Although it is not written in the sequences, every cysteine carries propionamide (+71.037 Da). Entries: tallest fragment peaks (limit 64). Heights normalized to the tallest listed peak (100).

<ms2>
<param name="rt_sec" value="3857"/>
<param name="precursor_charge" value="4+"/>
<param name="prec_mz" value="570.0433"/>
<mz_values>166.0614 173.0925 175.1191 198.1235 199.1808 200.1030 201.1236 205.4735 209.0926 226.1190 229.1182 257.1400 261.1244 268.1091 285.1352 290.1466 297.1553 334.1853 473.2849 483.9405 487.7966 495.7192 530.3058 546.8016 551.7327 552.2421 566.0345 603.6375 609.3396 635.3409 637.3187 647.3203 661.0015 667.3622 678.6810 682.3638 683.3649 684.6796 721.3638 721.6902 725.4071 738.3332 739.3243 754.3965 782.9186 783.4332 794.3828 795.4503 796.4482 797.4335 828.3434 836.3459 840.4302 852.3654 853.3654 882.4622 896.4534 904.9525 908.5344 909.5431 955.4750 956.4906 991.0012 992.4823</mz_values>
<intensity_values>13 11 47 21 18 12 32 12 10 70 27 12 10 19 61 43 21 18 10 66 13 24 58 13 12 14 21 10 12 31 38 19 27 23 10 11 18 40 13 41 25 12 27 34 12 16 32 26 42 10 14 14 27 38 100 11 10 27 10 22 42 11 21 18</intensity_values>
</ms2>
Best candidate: PQAATEDDIRGQLQSHGVQAR
Assignment confidence: confident, 99%
Mods: none; Elemental formula: C93H153N33O34; Precursor error: +8.0 ppm; Share of listed intensity explained: 49%; Bonds covered: 13 of 20; Protein's organism: Homo sapiens; Precursor neutral mass: 2276.144 Da; Peptide ends: one end was not made by the enzyme
Annotated peaks: 226.1190 = b2, 483.9405 = y13^3, 530.3058 = y5, 175.1191 = y1, 955.4750 = y17^2, 684.6796 = y19^3, 637.3187 = y17^3, 754.3965 = y7, 201.1236 = int DI-CO, 904.9525 = y16^2, 229.1182 = int DI, 840.4302 = y15^2, 661.0015 = y18^3, 725.4071 = y13^2, 667.3622 = y6, 198.1235 = a2, 297.1553 = b3, 991.0012 = y18^2, 334.1853 = y6^2, 828.3434 = b8, 200.1030 = int QA, 257.1400 = y5-NH3^2, 782.9186 = y14^2, 882.4622 = y8, 173.0925 = int AT, 603.6375 = y16^3, 473.2849 = y4, 209.0926 = b2-NH3, 896.4534 = y16-NH3^2

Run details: Sample from Homo sapiens. The sample: material: anti-Flag immunoprecipitate from whole-cell lysate; extract: Flag affinity pull-down, SDS-PAGE gel bands. The proteins underwent trypsin digestion. MS instrument: Q Exactive HF | fragmentation: HCD.